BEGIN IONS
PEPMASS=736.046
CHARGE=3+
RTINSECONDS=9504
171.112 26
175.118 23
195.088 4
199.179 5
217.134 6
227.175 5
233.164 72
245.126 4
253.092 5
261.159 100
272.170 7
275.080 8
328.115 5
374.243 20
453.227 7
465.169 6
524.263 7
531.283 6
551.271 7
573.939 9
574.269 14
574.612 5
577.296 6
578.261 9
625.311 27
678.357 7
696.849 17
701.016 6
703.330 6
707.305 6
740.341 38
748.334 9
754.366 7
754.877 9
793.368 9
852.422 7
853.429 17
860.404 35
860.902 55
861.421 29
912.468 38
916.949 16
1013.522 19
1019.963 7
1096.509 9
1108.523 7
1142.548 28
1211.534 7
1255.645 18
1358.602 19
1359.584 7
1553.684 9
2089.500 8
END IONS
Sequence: IFILPDDHLETPHFEVQR [0.99]
Modified residues: none
Chemical formula: C102H152N26O29
Share of listed intensity explained: 58%
Cleavages seen: 12 of 17
Order taken from the database: I1-F2, P5-D6, P12-H13, E15-Q17
Identified fragments:
* 261.159 = b2
* 233.164 = a2
* 860.902 = y14^2+i
* 912.468 = y7
* 860.404 = y14^2
* 1142.548 = y9
* 175.118 = y1
* 374.243 = b3
* 1013.522 = y8
* 1255.645 = y10
* 696.849 = y11^2
* 916.949 = y15^2
* 678.357 = y5
* 754.366 = y12^2
* 465.169 = PDDH internal
* 531.283 = y4
* 199.179 = IL-28 internal
* 227.175 = IL internal
* 253.092 = DH internal
* 328.115 = PDD internal
Probably mixed in: AVVC[Carbamidomethyl]NIGHFDNEIDTAFMR/3 at m/z 737.01, with b2 171.112, y3 453.227, y4 524.263, y5 625.311, y6 740.341, y9 1096.509, y10 1211.534, y11 1358.602

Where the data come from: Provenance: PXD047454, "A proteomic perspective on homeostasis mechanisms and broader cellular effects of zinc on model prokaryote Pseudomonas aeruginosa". The sample was obtained from Pseudomonas aeruginosa PAO1. Sample details: material: cells; medium: M9 minimal medium; time: 16 h (mid-log phase). The protease here was trypsin. Acquired on Q Exactive.